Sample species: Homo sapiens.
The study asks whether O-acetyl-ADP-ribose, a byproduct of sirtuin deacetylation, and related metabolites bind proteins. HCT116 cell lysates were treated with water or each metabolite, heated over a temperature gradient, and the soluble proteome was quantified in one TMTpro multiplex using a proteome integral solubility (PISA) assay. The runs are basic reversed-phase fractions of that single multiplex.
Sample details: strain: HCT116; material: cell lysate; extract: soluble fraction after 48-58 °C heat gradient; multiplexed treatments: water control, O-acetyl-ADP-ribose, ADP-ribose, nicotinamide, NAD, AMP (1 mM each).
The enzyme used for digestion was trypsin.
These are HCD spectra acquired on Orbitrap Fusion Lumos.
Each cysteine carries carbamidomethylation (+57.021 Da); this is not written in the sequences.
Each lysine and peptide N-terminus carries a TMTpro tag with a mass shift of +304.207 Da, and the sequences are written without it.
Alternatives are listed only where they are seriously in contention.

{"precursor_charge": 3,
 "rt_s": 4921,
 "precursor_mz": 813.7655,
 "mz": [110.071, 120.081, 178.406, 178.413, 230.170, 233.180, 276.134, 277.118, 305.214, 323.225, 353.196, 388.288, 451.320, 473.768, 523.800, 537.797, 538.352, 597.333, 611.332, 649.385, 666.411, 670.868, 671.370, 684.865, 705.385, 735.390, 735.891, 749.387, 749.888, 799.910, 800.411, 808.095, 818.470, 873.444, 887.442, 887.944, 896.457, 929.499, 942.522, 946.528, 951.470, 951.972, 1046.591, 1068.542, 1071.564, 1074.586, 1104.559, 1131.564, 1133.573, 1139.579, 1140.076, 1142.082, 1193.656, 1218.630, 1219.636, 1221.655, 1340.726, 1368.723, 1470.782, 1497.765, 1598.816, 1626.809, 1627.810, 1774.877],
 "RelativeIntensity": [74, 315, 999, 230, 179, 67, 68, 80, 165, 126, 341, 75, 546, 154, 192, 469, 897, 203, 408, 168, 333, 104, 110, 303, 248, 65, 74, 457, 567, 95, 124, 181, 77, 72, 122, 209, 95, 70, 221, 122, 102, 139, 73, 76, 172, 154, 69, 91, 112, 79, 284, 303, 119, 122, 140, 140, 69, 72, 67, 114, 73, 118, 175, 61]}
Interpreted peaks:
- 451.320: y1
- 538.352: y2
- 666.411: y3
- 942.522: y5
- 1071.564: y6
- 1218.630: y7
- 705.385: b3
- 353.196: b3²⁺
- 818.470: b4
- 946.528: b5
- 473.768: b5²⁺
- 1074.586: b6
- 537.797: b6²⁺
- 1221.655: b7
- 611.332: b7²⁺
- 1368.723: b8
- 684.865: b8²⁺
- 1497.765: b9
- 749.387: b9²⁺
- 1626.809: b10
- 887.442: b11²⁺
- 951.470: b12²⁺
- 649.385: y3-NH3
- 929.499: b5-NH3
- 1046.591: a6
- 1193.656: a7
- 1340.726: a8
- 1598.816: a10
- 808.095: precursor-NH3³⁺
- 276.134: int QF
- 277.118: int FE
- 120.081: imm(F)
- 305.214: tag ion
- 749.888: b9²⁺ M+1
- 887.944: b11²⁺ M+1
- 951.972: b12²⁺ M+1
- 1219.636: y7 M+1
- 1627.810: b10 M+1
Leading candidate: REDIQQFFEEFQSK
Probability correct: 99%
Mods: only the fixed ones; Chemical formula: C98[13C]14H169N23[15N]4O33; Calculated mass: 2438.2727 Da; Matched intensity: 67%; Protein: Putative E3 ubiquitin-protein ligase UBR7 (UBR7, Q8N806); Residues: 399-412; Organism: Homo sapiens; Observed mass: 2438.275 Da